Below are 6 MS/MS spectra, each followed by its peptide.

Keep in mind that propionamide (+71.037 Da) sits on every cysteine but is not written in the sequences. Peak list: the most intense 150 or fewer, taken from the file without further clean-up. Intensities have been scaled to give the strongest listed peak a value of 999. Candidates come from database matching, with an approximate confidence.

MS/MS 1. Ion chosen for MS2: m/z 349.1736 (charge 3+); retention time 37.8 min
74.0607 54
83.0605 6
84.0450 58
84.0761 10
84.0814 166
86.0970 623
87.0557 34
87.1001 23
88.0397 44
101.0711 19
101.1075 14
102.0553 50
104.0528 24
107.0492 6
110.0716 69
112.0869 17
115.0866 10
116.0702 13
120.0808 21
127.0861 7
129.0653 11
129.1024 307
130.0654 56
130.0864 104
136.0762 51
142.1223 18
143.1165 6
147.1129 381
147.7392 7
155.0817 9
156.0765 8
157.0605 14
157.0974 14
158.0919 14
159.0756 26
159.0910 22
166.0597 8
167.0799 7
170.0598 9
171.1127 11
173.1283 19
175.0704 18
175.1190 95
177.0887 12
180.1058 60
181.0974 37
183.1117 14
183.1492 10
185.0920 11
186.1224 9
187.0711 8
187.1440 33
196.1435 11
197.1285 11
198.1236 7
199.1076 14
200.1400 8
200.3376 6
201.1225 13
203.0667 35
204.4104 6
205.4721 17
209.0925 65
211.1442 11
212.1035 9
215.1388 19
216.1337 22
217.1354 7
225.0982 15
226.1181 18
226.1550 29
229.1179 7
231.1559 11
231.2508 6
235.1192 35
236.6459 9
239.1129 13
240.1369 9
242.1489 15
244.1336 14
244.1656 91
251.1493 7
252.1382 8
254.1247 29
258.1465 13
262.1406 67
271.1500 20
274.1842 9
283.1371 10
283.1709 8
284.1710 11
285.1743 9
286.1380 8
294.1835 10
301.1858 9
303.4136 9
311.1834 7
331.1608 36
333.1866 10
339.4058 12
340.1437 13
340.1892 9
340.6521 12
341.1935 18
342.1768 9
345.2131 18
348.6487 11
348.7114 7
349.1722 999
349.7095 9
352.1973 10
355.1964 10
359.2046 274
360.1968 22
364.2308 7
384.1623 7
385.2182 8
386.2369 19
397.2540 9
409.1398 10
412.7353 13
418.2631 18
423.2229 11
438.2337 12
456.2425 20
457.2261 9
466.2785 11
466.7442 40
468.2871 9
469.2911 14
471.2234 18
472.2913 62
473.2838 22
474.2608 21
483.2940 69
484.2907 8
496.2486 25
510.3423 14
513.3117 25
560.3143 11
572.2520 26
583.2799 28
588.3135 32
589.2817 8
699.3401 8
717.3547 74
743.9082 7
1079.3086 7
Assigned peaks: 147.1129 y1; 74.0607 y1(2+); 244.1656 y2; 345.2131 y3; 474.2608 y4; 589.2817 y5; 271.1500 b2; 457.2261 b3; 229.1179 b3(2+); 572.2520 b4; 129.1024 y1-H2O; 130.0864 y1-NH3; 226.1550 y2-H2O; 456.2425 y4-H2O; 286.1380 y5-H2O(2+); 254.1247 b2-NH3; 87.0557 a1; 349.1722 parent(3+); 84.0450 imm. E-H2O; 84.0814 imm. K-NH3; 88.0397 imm. D; 101.1075 imm. K; 102.0553 imm. E; 112.0869 imm. R-NH3; 159.0910 imm. W
Top candidate: NRWDETPK (99%)
Molecular formula: C45H68N14O15; Theoretical neutral mass: 1044.4989 Da; Intensity explained: 45%; Bonds covered: 6 of 7; Neutral mass: 1044.499 Da

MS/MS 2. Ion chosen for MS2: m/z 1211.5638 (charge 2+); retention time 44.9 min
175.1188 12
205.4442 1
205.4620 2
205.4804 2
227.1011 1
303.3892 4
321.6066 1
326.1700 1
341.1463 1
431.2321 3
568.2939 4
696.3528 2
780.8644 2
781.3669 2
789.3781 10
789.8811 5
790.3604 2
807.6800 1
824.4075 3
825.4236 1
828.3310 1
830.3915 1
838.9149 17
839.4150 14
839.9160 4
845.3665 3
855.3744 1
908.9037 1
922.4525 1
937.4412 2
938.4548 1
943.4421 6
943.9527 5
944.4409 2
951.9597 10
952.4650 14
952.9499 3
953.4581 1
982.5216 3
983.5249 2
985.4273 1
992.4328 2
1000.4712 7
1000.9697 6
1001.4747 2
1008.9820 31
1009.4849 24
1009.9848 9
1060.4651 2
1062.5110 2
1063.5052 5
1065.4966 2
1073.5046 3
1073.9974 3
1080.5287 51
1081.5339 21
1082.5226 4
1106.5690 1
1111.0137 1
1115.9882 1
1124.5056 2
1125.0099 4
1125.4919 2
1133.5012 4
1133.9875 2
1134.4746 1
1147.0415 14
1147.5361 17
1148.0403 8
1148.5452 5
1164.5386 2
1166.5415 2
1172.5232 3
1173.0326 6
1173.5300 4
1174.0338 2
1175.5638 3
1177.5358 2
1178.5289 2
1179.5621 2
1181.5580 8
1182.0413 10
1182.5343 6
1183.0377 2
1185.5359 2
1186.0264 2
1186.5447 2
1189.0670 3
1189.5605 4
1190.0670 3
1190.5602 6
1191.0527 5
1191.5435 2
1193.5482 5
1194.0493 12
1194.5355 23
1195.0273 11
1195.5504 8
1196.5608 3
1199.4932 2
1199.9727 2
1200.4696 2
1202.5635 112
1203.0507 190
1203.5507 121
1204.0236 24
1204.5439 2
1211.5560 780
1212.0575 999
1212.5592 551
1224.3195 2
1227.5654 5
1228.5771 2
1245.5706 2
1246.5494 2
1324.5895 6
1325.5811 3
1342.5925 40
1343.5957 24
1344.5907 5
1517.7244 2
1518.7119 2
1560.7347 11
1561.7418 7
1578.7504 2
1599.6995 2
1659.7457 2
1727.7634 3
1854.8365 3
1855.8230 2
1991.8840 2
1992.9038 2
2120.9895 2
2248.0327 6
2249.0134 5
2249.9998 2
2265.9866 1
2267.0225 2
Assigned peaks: 175.1188 y1; 431.2321 y3; 568.2939 y4; 696.3528 y5; 824.4075 y6; 952.4650 y7; 1080.5287 y8; 1324.5895 y10; 789.3781 y12(2+); 838.9149 y13(2+); 951.9597 y15(2+); 1008.9820 y16(2+); 1073.5046 y17(2+); 1147.0415 y18(2+); 845.3665 b7; 1227.5654 b10; 1342.5925 b11; 1854.8365 b15; 1991.8840 b16; 1060.4651 b17(2+); 1124.5056 b18(2+); 1063.5052 y8-NH3; 1177.5358 y9-H2O; 1178.5289 y9-NH3; 1560.7347 y12-NH3; 780.8644 y12-NH3(2+); 830.3915 y13-NH3(2+); 943.4421 y15-NH3(2+); 1000.4712 y16-NH3(2+); 828.3310 b7-NH3; 855.3744 b14-NH3(2+); 1115.9882 b18-NH3(2+); 1202.5635 parent-H2O(2+); 1203.0507 parent-NH3(2+); 1211.5560 parent(2+); 227.1011 internal PE; 326.1700 internal PEV; 341.1463 internal ENP; 781.3669 y12-NH3(2+) isotope; 789.8811 y12(2+) isotope; 839.4150 y13(2+) isotope; 839.9160 y13(2+) 2nd isotope; 1000.9697 y16-NH3(2+) isotope; 1001.4747 y16-NH3(2+) 2nd isotope; 1009.4849 y16(2+) isotope; 1009.9848 y16(2+) 2nd isotope; 1073.9974 y17(2+) isotope; 1081.5339 y8 isotope; 1125.0099 b18(2+) isotope; 1147.5361 y18(2+) isotope; 1148.0403 y18(2+) 2nd isotope; 1148.5452 y18(2+) 3rd isotope; 1203.5507 parent-NH3(2+) isotope; 1212.0575 parent(2+) isotope; 1212.5592 parent(2+) 2nd isotope; 1228.5771 b10 isotope; 1343.5957 b11 isotope; 1344.5907 b11 2nd isotope; 1561.7418 y12-NH3 isotope; 1992.9038 b16 isotope
Top candidate: EFENPEVPREDQQQQHQQR (99%)
Molecular formula: C100H152N34O37; Theoretical neutral mass: 2421.1058 Da; Intensity explained: 92%; Bonds covered: 16 of 18; Neutral mass: 2421.113 Da

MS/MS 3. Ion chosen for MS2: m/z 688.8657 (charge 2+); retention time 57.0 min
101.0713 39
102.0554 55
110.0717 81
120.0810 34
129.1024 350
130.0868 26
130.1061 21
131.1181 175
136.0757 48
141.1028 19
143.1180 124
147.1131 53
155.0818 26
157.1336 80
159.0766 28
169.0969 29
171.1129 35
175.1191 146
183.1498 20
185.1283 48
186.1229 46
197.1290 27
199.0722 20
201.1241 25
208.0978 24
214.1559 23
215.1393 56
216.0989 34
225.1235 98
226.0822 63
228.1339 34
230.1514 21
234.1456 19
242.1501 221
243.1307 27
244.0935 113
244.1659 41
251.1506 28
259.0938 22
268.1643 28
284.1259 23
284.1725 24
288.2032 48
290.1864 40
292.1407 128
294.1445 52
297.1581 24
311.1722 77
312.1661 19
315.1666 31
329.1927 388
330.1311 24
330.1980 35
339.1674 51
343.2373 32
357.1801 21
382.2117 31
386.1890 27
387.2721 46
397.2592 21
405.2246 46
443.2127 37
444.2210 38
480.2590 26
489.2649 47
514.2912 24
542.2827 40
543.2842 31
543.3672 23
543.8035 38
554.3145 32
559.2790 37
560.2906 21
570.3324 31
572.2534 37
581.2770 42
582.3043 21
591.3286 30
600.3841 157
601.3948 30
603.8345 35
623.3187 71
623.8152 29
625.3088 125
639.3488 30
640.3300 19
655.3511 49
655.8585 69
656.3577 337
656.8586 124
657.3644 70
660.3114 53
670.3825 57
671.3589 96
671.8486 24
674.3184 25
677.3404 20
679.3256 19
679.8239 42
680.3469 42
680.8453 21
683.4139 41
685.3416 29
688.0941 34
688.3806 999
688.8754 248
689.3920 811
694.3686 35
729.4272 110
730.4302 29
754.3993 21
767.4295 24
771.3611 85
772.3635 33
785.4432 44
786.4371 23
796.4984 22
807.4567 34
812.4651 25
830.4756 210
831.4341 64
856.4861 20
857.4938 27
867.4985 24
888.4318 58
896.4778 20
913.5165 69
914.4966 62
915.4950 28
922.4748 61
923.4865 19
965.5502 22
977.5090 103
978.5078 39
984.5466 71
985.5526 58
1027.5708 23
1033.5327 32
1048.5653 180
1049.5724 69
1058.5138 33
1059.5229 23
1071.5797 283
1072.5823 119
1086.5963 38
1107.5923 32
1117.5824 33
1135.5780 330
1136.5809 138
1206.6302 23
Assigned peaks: 175.1191 y1; 288.2032 y2; 387.2721 y3; 543.3672 y5; 600.3841 y6; 729.4272 y7; 830.4756 y8; 977.5090 y9; 1135.5780 y11; 242.1501 b2; 812.4651 y8-H2O; 913.5165 y9-CH4SO; 984.5466 y10-CH4SO; 1071.5797 y11-CH4SO; 623.3187 y12-H2O(2+); 225.1235 b2-NH3; 311.1722 b3-H2O; 382.2117 b4-H2O; 214.1559 a2; 680.3469 parent-NH3(2+); 226.0822 internal EGG-H2O; 244.0935 internal EGG; 101.0713 imm. Q; 102.0554 imm. E; 623.8152 y12-H2O(2+) isotope; 680.8453 parent-NH3(2+) isotope; 730.4302 y7 isotope; 978.5078 y9 isotope; 985.5526 y10-CH4SO isotope; 1072.5823 y11-CH4SO isotope; 1136.5809 y11 isotope
Top candidate: LQSAM(ox)TEGGVVLR (99%)
Molecular formula: C57H101N17O20S; Theoretical neutral mass: 1375.7130 Da; Intensity explained: 27%; Bonds covered: 9 of 12; Neutral mass: 1375.717 Da

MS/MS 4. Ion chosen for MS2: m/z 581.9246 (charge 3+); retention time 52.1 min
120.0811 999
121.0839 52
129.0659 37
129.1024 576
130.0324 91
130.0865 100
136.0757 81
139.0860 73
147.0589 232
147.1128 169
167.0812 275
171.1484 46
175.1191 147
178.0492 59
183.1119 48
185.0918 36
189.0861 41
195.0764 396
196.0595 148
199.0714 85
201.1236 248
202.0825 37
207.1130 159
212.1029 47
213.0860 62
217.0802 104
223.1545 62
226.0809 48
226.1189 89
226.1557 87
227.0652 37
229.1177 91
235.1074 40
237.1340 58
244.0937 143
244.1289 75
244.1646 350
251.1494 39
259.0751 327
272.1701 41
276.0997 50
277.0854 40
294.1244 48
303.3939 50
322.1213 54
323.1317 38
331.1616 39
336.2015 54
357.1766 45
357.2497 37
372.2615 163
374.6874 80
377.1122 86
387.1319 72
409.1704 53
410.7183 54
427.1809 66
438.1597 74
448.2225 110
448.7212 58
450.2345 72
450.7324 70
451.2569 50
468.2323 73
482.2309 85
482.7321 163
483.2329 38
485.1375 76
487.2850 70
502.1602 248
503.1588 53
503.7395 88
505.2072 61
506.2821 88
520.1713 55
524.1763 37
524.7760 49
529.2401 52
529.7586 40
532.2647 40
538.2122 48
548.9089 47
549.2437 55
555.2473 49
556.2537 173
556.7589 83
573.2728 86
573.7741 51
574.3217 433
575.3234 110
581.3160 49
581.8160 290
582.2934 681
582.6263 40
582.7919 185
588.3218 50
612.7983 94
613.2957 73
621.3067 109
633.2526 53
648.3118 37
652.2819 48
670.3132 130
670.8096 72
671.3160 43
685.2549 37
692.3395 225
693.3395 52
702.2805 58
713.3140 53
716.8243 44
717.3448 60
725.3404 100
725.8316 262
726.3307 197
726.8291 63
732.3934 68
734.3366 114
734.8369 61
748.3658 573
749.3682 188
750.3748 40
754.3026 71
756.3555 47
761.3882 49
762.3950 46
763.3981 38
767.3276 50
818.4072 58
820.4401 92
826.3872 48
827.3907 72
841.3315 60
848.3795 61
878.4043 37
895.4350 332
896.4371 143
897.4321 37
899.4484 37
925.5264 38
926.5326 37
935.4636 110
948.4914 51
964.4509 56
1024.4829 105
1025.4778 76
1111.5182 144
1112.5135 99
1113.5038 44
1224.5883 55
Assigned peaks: 147.1128 y1; 244.1646 y2; 372.2615 y3; 487.2850 y4; 574.3217 y5; 748.3658 y6; 374.6874 y6(2+); 895.4350 y7; 448.2225 y7(2+); 1024.4829 y8; 1111.5182 y9; 556.2537 y9(2+); 1224.5883 y10; 612.7983 y10(2+); 670.3132 y11(2+); 734.3366 y12(2+); 277.0854 b2; 520.1713 b4; 633.2526 b5; 129.1024 y1-H2O; 130.0865 y1-NH3; 226.1557 y2-H2O; 878.4043 y7-NH3; 503.7395 y8-H2O(2+); 725.3404 y12-H2O(2+); 725.8316 y12-NH3(2+); 213.0860 b2-CH4SO; 259.0751 b2-H2O; 387.1319 b3-H2O; 502.1602 b4-H2O; 702.2805 b6-H2O; 183.1119 internal LS-H2O; 189.0861 internal SE-CO; 199.0714 internal SE-H2O; 201.1236 internal LS; 217.0802 internal SE; 229.1177 internal DL; 244.0937 internal QD; 244.1289 internal DK; 276.0997 internal M(ox)Q; 294.1244 internal FC-CO; 322.1213 internal FC; 331.1616 internal SDK; 357.1766 internal QDL; 377.1122 internal CSD; 505.2072 internal CSDK; 120.0811 imm. F; 121.0839 imm. F isotope; 448.7212 y7(2+) isotope; 503.1588 b4-H2O isotope; 556.7589 y9(2+) isotope; 575.3234 y5 isotope; 613.2957 y10(2+) isotope; 670.8096 y11(2+) isotope; 671.3160 y11(2+) 2nd isotope; 726.3307 y12-NH3(2+) isotope; 726.8291 y12-NH3(2+) 2nd isotope; 734.8369 y12(2+) isotope; 749.3682 y6 isotope; 750.3748 y6 2nd isotope; 896.4371 y7 isotope; 1025.4778 y8 isotope; 1112.5135 y9 isotope
Top candidate: EM(ox)QDLSEFCSDKPK (99%)
Molecular formula: C72H114N18O28S2; Theoretical neutral mass: 1742.7491 Da; Intensity explained: 56%; Bonds covered: 12 of 13; Neutral mass: 1742.752 Da

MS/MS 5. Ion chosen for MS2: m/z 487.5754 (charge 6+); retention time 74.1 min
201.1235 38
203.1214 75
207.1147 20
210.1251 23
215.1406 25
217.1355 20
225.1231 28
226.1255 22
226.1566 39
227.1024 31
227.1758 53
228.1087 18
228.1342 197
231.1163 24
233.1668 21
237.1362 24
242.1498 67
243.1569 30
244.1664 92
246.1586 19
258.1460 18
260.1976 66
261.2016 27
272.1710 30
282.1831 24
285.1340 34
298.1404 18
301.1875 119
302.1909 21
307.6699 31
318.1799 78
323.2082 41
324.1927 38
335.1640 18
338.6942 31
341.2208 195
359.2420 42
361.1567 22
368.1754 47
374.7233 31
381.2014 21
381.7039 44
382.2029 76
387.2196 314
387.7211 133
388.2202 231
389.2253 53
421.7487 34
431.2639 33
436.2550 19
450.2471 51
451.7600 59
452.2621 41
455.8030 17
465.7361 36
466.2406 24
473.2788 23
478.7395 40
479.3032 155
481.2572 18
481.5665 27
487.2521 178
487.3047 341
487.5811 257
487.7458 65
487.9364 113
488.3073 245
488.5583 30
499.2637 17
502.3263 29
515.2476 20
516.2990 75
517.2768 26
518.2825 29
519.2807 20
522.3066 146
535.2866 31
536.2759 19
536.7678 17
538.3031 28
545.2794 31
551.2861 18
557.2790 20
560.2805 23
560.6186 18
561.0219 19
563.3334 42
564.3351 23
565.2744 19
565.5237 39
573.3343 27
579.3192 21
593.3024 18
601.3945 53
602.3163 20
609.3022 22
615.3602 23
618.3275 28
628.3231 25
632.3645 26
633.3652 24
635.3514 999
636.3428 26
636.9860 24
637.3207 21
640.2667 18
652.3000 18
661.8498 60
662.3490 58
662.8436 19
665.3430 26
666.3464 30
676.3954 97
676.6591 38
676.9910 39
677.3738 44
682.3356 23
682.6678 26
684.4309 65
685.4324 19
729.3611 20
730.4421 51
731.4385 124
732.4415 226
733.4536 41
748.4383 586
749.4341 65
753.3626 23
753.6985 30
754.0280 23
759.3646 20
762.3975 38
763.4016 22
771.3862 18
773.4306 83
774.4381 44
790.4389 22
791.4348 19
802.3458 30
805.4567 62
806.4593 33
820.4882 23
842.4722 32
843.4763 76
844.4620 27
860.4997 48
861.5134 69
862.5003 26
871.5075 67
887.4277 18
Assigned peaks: 244.1664 y2; 301.1875 y3; 535.2866 y5; 465.7361 y24(6+); 231.1163 b2; 368.1754 b3; 515.2476 b4; 628.3231 b5; 636.9860 b16(3+); 753.3626 b19(3+); 226.1566 y2-H2O; 517.2768 y5-H2O; 203.1214 a2; 487.2521 a4; 302.1909 y3 isotope; 637.3207 b16(3+) isotope; 753.6985 b19(3+) isotope; 754.0280 b19(3+) 2nd isotope
Top candidate: MVHFLTHYADKIESVHFSDQFSGPK (90%)
Molecular formula: C134H194N34O38S; Theoretical neutral mass: 2919.4014 Da; Intensity explained: 9%; Bonds covered: 10 of 24; Neutral mass: 2919.409 Da

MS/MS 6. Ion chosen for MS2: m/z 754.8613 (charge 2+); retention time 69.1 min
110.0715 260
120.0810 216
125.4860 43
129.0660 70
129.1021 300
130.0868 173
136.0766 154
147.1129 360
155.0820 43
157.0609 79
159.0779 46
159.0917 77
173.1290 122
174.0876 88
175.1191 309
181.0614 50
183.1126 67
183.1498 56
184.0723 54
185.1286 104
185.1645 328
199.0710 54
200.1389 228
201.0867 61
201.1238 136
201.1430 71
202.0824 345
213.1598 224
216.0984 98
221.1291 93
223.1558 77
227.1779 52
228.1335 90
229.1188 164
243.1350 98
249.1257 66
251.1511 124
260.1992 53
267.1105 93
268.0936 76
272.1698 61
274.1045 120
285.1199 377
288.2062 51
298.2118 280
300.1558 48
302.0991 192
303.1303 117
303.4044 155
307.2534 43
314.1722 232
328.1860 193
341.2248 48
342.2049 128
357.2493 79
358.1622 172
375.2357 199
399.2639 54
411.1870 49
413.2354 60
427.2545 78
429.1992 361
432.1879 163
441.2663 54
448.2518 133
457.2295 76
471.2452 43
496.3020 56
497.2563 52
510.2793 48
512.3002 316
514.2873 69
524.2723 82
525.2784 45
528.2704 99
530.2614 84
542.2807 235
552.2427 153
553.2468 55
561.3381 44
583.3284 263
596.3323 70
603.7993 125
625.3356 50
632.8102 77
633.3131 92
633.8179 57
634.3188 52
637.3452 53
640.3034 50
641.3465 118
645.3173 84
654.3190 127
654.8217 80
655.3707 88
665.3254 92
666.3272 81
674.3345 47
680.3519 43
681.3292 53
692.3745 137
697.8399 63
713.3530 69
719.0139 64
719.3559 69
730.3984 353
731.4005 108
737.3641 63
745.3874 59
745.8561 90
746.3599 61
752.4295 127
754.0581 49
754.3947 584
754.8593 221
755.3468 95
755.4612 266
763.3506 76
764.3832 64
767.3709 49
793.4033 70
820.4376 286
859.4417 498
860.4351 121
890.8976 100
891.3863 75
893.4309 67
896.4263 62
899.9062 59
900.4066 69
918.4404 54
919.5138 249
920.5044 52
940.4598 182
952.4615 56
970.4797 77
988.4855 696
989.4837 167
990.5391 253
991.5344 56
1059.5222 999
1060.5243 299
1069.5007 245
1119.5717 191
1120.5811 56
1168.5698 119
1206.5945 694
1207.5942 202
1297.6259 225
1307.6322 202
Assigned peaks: 175.1191 y1; 288.2062 y2; 375.2357 y3; 583.3284 y5; 730.3984 y6; 859.4417 y7; 988.4855 y8; 1059.5222 y9; 530.2614 y9(2+); 1206.5945 y10; 603.7993 y10(2+); 1307.6322 y11; 654.3190 y11(2+); 697.8399 y12(2+); 202.0824 b2; 303.1303 b3; 970.4797 y8-H2O; 645.3173 y11-H2O(2+); 184.0723 b2-H2O; 285.1199 b3-H2O; 432.1879 b4-H2O; 174.0876 a2; 745.8561 parent-H2O(2+); 754.8593 parent(2+); 173.1290 internal SI-CO; 183.1126 internal SI-H2O; 201.0867 internal AE; 201.1238 internal SI; 221.1291 internal TF-CO; 249.1257 internal TF; 110.0715 imm. H; 120.0810 imm. F; 654.8217 y11(2+) isotope; 731.4005 y6 isotope; 746.3599 parent-H2O(2+) isotope; 989.4837 y8 isotope; 1060.5243 y9 isotope; 1207.5942 y10 isotope
Top candidate: NSTFAEEFAHSIR (99%)
Molecular formula: C66H97N19O22; Theoretical neutral mass: 1507.7056 Da; Intensity explained: 39%; Bonds covered: 11 of 12; Neutral mass: 1507.708 Da

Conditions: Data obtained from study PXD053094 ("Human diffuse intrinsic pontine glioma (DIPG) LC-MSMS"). The sample analysed here came from Homo sapiens. Sample details: material: anti-Flag immunoprecipitate from whole-cell lysate; extract: Flag affinity pull-down, SDS-PAGE gel bands. Digestion: trypsin. Fragment spectra were generated by HCD and measured on Q Exactive HF.